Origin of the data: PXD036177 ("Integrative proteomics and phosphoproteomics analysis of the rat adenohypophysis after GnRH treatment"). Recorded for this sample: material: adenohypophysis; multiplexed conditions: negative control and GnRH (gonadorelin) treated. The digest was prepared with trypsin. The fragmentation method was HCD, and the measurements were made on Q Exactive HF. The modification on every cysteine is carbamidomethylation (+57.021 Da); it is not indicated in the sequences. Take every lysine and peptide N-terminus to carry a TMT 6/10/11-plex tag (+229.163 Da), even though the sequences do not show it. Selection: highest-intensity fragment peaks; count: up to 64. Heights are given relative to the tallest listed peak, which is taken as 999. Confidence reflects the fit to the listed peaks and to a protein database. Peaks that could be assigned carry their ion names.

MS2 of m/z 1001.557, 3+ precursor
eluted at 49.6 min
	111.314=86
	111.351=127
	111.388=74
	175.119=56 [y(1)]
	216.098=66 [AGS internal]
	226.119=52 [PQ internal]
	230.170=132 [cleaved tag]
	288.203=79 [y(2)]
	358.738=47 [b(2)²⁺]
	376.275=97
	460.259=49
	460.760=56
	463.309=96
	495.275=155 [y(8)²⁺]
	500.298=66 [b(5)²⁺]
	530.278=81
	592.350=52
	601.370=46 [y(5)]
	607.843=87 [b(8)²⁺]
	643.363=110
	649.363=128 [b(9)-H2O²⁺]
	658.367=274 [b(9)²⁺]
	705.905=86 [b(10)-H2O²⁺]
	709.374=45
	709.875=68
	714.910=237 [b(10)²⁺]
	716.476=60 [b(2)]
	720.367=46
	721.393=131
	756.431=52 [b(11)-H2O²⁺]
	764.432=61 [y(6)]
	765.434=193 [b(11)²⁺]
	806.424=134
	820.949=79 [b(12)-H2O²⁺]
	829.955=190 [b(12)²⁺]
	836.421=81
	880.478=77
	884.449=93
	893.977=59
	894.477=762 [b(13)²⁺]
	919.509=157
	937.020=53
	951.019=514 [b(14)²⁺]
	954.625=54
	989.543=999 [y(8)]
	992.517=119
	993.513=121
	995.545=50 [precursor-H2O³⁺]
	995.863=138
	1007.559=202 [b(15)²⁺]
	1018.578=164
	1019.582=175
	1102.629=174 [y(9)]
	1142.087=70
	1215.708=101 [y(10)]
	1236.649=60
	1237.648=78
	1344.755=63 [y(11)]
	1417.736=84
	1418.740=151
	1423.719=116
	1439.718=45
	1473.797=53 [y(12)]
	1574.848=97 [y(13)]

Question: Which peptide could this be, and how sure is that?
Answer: KEPGEAGSTITEELIPQYLAELR
Confidence in the match: high

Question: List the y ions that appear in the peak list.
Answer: y1, y2, y5, y6, y8, y9, y10, y11, y12 and y13.

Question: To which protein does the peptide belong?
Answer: Tubulin-specific chaperone D (rCG_35584, A6HLP7), residues 720 to 742 (not unique: other genes encoding it, 1).

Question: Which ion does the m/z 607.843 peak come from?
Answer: The peak at m/z 607.843 is the ion b(8)²⁺, which here means the first 8 residues (KEPGEAGS), charge 2+.

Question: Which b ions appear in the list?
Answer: b2, b5, b8, b9, b10, b11, b12, b13, b14 and b15.